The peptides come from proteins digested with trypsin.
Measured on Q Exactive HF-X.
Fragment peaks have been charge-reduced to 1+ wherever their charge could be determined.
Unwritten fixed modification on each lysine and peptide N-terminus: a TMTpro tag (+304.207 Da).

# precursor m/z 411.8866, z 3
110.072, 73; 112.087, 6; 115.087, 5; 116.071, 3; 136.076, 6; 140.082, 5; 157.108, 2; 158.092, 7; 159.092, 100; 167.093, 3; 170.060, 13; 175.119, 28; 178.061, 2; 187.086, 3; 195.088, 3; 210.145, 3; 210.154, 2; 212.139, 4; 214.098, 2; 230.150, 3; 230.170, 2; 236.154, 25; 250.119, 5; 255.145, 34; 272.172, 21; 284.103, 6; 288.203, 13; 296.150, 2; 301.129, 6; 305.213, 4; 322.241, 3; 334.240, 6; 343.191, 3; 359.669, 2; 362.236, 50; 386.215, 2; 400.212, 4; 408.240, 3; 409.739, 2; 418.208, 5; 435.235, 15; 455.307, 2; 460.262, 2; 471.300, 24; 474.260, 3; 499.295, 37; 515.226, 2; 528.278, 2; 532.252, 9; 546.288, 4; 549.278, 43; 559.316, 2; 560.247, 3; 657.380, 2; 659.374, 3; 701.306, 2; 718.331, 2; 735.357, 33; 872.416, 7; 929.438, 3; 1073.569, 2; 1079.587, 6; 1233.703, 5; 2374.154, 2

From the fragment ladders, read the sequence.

Precursor m/z 411.8866 at 3+ works out to 1232.638 Da neutral mass.

y series, read from the C-terminus, beginning at water plus a proton (19.018):
y1 175.119: +156.101 = R
y2 272.172: +97.053 = P
y3 435.235: +163.063 = Y
y4 549.278: +114.043 = N
y5 735.357: +186.079 = W
y6 872.416: +137.059 = H
From the last y ion up to MH+: 361.23 = G with the terminal +304.21

We read the b series from the N-terminus, starting from a proton (1.007):
b1 362.236: +361.229 = G with the terminal +304.21
b2 499.295: +137.059 = H

For the matched peptide, GHWNYPR, the calculated mass is 1232.638 Da.

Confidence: 0.99
Annotation: W immonium (159.092), H immonium (110.072), b1+ (362.236), y4+ (549.278), b2+ (499.295), y2-NH3+ (255.145), y5+ (735.357), y1+ (175.119), a2+ (471.300), y2+ (272.172), y3+ (435.235), y4-NH3+ (532.252), y1-NH3+ (158.092), y6+ (872.416), Y immonium (136.076), WN internal (301.129), R-NH3 immonium (112.087), a1+ (334.240), y3-NH3+ (418.208), b4++ (400.212), intact tag (305.213), b3++ (343.191), y1-H2O+ (157.108), a3+ (657.380), y5-NH3+ (718.331), y5-NH3++ (359.669)